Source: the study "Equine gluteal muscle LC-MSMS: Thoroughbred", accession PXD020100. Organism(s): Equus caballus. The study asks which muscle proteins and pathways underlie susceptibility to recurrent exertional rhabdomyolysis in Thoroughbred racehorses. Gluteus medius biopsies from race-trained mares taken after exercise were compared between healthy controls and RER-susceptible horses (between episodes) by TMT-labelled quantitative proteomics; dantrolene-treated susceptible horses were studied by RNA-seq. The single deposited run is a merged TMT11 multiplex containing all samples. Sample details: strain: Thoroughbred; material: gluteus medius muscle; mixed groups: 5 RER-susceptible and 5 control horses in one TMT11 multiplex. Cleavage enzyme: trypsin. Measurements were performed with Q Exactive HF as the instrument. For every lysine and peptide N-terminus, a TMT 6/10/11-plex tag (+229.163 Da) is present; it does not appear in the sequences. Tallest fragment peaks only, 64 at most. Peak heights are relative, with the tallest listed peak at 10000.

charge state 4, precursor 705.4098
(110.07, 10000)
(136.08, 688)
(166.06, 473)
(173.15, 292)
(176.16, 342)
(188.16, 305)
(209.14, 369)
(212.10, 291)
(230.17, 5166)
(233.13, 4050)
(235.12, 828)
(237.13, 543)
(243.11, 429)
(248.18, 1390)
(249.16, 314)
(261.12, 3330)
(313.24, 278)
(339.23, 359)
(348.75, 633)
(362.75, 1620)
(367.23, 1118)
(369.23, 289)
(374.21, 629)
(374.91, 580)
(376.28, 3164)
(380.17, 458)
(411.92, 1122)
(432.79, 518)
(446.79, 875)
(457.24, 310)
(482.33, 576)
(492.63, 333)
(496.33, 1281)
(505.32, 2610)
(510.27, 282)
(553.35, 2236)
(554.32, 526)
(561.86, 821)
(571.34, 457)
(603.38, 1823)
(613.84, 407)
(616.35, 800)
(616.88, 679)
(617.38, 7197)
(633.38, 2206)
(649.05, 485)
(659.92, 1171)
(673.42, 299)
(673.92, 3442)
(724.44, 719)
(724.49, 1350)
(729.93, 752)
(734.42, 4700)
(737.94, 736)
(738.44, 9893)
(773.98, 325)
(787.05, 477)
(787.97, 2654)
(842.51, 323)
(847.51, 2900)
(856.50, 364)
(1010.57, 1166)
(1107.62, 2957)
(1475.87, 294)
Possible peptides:
* HKPAVNQIEVHPYLTQEK - 0.99
Mass error: -0.3 ppm | Intensity explained: 85% | Bond coverage: 16 of 17 | Precursor neutral mass: 2817.610 Da
What each peak is: 110.07: imm(H), 738.44: b9^2, 617.38: b7^2, 230.17: tag ion, 734.42: y4, 233.13: internal PY-28, 673.92: b8^2, 261.12: internal PY, 376.28: y1, 1107.62: y7, 847.51: y5, 787.97: b10^2, 505.32: y2, 553.35: b6^2, 633.38: y3, 362.75: b2^2, 724.49: b2, 496.33: b5^2, 1010.57: y6, 411.92: b7^3, 367.23: b1, 446.79: b4^2, 235.12: internal HP, 616.35: y3-17, 729.93: b9-17^2, 136.08: imm(Y), 374.21: internal PYL, 237.13: internal VH, 554.32: y7^2, 571.34: b11^3, 243.11: internal NQ, 613.84: y8-18^2, 209.14: internal VH-28, 856.50: b11^2, 339.23: a1, 492.63: b9^3, 1475.87: b9, 369.23: b6^3, 510.27: internal PAVNQ